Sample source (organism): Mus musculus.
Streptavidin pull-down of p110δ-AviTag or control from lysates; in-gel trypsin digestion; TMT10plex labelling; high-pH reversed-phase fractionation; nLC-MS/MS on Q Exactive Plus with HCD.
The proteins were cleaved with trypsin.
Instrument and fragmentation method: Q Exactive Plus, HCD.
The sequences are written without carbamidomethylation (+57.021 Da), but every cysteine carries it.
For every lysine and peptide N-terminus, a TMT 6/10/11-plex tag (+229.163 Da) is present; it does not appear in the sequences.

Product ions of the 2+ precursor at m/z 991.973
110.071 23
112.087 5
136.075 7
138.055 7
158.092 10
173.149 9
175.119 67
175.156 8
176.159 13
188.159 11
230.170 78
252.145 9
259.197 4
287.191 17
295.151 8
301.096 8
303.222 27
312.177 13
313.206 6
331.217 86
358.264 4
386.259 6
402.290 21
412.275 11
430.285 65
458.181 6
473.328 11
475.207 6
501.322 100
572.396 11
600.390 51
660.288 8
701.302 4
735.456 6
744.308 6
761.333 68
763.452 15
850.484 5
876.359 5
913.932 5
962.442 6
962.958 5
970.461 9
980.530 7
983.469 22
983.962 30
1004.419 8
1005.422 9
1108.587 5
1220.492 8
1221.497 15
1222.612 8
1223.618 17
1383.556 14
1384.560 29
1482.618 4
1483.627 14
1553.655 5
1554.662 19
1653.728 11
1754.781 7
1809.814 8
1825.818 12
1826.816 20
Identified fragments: 175.119 y1 +R | 312.177 y2 +H | 475.207 y3 +M[+31.9898] | 660.288 y5 +GQ | 761.333 y6 +T | 876.359 y7 +D | 1004.419 y8 +Q | 1220.492 y10 +SE | 1383.556 y11 +Y | 1482.618 y12 +V | 1553.655 y13 +A | 331.217 b1 +T | 430.285 b2 +V | 501.322 b3 +A | 600.390 b4 +V | 763.452 b5 +Y | 850.484 b6 +S | 1222.612 b9 +EQD | 158.092 y1-17 | 295.151 y2-17 | 458.181 y3-17 | 744.308 y6-17 | 412.275 b2-18 | 303.222 a1 | 402.290 a2 | 473.328 a3 | 572.396 a4 | 735.456 a5 | 983.469 precursor-17^2 | 301.096 int(M[+31.9898]H) | 110.071 immonium H | 112.087 immonium R-17 | 136.075 immonium Y | 230.170 whole tag | 983.962 precursor-17^2 13C | 1005.422 y8 13C
Putative peptide: TVAVYSEQDTGQM[+31.9898]HR
Posterior probability: 0.90
Monoisotopic mass: 1981.9366 Da; Intensity explained: 74%; Cleavages seen: 13 of 14; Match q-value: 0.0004; Measured neutral mass: 1981.931 Da; Order not shown by the fragments: G11-Q12